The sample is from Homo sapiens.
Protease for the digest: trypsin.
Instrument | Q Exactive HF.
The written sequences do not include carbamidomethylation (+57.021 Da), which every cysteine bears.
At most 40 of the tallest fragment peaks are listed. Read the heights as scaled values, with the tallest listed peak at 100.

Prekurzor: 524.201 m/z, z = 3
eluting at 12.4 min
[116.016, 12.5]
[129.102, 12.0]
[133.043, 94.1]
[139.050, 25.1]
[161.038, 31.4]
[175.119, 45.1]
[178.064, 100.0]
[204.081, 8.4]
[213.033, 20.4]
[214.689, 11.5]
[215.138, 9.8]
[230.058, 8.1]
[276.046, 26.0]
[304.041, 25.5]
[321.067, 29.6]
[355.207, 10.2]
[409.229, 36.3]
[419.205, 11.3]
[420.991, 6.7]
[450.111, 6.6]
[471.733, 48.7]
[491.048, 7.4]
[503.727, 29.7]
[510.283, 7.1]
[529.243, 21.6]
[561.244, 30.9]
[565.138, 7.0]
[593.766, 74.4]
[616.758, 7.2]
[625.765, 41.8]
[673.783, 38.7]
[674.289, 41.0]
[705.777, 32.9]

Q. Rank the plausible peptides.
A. CCEDGMRENPM(+15.99)R
How sure: good
Could also be: CCEDGM(+15.99)RENPMR, speculative
The doubt is over which residue is modified.

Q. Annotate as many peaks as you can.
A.
a1 133.043
y1 175.119
b2 321.067
y3-64 355.207
y3 419.205
b3 450.111
y8-64^2 471.733
y8^2 503.727
y9-64^2 529.243
y9^2 561.244
b4 565.138
y10-64^2 593.766
y10-18^2 616.758
y10^2 625.765
y11-64^2 673.783
y11-64^2 iso1 674.289
y11^2 705.777

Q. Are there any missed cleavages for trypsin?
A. 1; cleavage was missed after R7.

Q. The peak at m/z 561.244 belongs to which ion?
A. The peak at m/z 561.244 is y9^2: the last 9 residues (DGMRENPMR), charge 2+.

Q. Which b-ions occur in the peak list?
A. b2, b3 and b4.

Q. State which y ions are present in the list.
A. y1, y3, y8, y9, y10 and y11.